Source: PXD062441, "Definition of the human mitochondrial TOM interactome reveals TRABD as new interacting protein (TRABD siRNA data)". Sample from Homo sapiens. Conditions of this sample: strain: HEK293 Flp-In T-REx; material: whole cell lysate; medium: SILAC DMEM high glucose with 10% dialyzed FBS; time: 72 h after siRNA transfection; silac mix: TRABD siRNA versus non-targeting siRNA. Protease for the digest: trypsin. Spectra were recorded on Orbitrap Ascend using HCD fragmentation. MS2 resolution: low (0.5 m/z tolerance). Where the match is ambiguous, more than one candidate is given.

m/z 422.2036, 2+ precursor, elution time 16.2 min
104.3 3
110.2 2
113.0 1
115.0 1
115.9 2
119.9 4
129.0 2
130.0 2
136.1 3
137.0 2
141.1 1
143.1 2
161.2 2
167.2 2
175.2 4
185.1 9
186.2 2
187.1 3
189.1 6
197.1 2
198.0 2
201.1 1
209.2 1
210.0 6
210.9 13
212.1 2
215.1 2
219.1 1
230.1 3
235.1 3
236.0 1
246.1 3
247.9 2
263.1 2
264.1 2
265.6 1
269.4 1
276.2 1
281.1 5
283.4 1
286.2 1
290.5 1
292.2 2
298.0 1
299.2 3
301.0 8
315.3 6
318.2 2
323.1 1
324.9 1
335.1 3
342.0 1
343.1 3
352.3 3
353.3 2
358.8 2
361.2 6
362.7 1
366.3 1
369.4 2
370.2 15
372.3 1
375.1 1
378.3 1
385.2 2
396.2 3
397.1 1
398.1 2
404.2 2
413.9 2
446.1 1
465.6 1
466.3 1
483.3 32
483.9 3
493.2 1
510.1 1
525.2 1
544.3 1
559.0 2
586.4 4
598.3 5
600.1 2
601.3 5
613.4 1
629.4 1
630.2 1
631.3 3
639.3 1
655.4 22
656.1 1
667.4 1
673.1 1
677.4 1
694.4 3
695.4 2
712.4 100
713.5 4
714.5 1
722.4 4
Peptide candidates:
#1 MGGDIANR[+10.0083] [0.99]
PTMs: a heavy SILAC label on R8 | Elemental formula: C26[13C]6H56N8[15N]4O12S | Calculated monoisotopic mass: 842.3944 Da | Cleavages seen: 7 of 7 | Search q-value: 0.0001 | Protein's organism: Homo sapiens | Neutral mass: 842.393 Da
Fragment assignments: 185.1 y1; 189.1 b2; 246.1 b3; 299.2 y2; 343.1 b4-H2O; 361.2 b4; 370.2 y3; 483.3 y4; 598.3 y5; 655.4 y6; 694.4 y7-H2O; 712.4 y7; 713.5 y7 isotope